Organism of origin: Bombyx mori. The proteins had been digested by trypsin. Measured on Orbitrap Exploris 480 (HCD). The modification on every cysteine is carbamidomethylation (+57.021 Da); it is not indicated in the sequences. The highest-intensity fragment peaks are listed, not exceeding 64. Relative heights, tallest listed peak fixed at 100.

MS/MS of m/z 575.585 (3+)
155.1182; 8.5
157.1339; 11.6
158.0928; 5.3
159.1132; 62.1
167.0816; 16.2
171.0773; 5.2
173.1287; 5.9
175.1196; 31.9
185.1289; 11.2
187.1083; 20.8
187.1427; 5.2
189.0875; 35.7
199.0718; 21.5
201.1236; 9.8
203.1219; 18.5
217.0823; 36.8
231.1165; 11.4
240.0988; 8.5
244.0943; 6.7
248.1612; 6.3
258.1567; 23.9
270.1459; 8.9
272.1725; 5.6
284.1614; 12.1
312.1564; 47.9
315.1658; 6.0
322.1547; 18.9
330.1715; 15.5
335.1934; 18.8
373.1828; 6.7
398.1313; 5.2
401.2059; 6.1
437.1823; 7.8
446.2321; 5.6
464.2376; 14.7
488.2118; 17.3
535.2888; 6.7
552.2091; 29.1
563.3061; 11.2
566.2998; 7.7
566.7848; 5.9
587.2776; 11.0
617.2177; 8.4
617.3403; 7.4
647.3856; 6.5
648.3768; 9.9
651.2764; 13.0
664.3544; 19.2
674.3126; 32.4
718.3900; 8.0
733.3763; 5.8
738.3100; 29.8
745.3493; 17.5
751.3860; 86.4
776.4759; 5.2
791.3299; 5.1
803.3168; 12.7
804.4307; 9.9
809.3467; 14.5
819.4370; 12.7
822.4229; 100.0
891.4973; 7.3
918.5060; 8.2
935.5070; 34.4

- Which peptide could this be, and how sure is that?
  * SVQDNGSDLASVDDM[Oxidation]R - 99%

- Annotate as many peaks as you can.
  175.1196 [y1+] | 322.1547 [y2+] | 437.1823 [y3+] | 552.2091 [y4+] | 651.2764 [y5+] | 738.3100 [y6+] | 809.3467 [y7+] | 187.1083 [b2+] | 315.1658 [b3+] | 803.3168 [b8+] | 158.0928 [y1-NH3+] | 258.1567 [y2-CH4SO+] | 373.1828 [y3-CH4SO+] | 488.2118 [y4-CH4SO+] | 587.2776 [y5-CH4SO+] | 674.3126 [y6-CH4SO+] | 745.3493 [y7-CH4SO+] | 791.3299 [y7-H2O+] | 159.1132 [a2+]
Likely also present: DTLASTVESTK, 2+, precursor 576.29. Ions: 217.0823 [b2+] | 248.1612 [y2+] | 335.1934 [y3+] | 401.2059 [b4+] | 464.2376 [y4+] | 563.3061 [y5+] | 664.3544 [y6+] | 751.3860 [y7+] | 822.4229 [y8+] | 935.5070 [y9+]